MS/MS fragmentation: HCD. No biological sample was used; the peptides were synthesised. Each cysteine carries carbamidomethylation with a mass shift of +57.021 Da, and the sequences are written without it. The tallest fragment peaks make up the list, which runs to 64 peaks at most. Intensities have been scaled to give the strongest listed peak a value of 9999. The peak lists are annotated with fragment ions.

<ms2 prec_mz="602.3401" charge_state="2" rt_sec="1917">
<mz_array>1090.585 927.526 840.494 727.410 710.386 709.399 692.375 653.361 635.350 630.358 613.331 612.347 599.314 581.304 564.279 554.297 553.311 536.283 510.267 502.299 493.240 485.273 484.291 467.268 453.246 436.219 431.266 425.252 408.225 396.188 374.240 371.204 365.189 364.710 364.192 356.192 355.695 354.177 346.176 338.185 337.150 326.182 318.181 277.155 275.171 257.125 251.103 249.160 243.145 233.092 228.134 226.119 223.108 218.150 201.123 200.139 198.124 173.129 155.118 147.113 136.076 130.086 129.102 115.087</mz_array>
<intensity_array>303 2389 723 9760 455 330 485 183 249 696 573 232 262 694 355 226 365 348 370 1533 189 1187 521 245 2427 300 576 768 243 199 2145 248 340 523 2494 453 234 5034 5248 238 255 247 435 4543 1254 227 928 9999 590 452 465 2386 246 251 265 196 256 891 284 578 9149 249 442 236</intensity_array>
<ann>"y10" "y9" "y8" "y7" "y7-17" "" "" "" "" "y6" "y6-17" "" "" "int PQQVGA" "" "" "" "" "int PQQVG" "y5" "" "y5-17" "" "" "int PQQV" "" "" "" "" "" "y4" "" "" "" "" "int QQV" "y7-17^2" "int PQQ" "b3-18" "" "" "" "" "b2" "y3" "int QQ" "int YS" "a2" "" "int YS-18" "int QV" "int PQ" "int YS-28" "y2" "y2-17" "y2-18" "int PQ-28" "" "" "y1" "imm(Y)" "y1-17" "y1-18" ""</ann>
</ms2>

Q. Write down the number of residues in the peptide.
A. Its length is 11 residues.

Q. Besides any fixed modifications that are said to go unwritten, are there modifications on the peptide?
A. None.

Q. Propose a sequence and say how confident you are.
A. LYSLPQQVGAK, probability 99%

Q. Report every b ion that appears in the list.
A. b2.

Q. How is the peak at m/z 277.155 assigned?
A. The annotation at m/z 277.155 is b2, which stands for the first 2 residues (LY), charge 1+.

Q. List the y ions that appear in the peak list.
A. y1, y2, y3, y4, y5, y6, y7, y8, y9 and y10.

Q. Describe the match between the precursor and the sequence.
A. Taking 602.3402 as the calculated m/z, the error equals -0.2 ppm.